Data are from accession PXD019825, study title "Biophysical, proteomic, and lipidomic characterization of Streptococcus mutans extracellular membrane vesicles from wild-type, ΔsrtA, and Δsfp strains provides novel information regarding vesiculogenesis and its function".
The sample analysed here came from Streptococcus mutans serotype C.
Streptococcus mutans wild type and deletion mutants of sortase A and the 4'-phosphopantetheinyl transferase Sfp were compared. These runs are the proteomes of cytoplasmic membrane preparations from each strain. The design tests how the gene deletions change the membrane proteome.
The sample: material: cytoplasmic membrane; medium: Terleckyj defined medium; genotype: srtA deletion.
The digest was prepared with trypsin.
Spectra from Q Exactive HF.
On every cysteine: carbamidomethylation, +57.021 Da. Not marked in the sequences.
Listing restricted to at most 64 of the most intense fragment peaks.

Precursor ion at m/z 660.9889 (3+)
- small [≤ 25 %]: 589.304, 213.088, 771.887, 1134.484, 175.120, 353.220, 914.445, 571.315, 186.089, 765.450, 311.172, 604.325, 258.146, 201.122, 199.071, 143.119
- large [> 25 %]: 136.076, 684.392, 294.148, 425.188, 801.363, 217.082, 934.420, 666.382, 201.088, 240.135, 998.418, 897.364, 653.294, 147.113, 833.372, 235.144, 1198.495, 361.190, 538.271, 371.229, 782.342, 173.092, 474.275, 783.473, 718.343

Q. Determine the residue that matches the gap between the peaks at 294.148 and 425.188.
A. Gap: 131.040 | Match: methionine (M) | Residue mass: 131.040

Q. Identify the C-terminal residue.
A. K, that is, lysine.

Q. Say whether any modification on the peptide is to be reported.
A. Yes. To be listed: oxidation on M16.

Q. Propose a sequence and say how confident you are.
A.
1. EKLIEAVAETDEDLMM[Oxidation]K (prob. 0.95)

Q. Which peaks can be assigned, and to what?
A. 147.113 [y1], 173.092 [int EA-CO], 199.071 [int TD-H2O], 201.088 [int EA], 217.082 [int TD], 240.135 [b2-H2O], 258.146 [b2], 294.148 [y2], 353.220 [b3-H2O], 361.190 [y3-CH4SO], 371.229 [b3], 425.188 [y3], 474.275 [y4-CH4SO], 538.271 [y4], 589.304 [y5-CH4SO], 653.294 [y5], 666.382 [b6-H2O], 684.392 [b6], 718.343 [y6-CH4SO], 765.450 [b7-H2O], 782.342 [y6], 833.372 [y7-CH4SO], 897.364 [y7], 934.420 [y8-CH4SO], 998.418 [y8], 1198.495 [y10]

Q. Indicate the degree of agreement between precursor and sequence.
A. Calc. m/z 660.9883, error +0.9 ppm.